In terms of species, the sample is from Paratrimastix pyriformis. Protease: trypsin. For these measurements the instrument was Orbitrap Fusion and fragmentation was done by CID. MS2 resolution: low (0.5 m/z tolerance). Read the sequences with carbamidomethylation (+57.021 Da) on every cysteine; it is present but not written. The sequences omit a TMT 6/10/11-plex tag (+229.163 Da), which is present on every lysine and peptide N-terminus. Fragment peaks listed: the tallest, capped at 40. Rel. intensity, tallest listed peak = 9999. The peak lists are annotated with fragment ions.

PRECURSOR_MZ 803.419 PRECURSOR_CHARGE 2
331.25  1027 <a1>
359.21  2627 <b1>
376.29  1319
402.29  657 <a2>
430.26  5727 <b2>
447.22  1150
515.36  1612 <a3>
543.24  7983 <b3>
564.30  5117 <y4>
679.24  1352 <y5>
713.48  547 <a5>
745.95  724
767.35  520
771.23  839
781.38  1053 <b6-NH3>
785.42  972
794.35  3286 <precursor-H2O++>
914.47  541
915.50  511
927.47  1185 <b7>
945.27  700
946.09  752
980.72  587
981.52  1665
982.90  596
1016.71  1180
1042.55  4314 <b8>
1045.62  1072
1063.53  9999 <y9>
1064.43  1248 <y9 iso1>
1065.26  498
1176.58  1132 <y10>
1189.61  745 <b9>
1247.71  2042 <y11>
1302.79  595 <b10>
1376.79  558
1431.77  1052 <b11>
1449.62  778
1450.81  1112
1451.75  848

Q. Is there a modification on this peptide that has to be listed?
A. No, there is none to report.

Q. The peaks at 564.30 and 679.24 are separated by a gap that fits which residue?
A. Here the gap is 114.94, a match for aspartate (D) with its residue mass of 115.03.

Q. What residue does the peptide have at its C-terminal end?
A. R (arginine).

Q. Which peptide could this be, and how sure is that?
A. EAIPTGEDFIER
Confidence in the match: very high
Other candidates: none in contention

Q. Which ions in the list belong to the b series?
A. b1, b2, b3, b7, b8, b9, b10 and b11.

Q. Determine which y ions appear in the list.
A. y4, y5, y9, y10 and y11.

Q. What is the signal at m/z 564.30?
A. The ion observed at m/z 564.30 is y4. It represents the last 4 residues (FIER), charge 1+.

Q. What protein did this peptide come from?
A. Elongation factor 2 (PAPYR_8680, A0ABQ8UCI6), residues 890 to 901.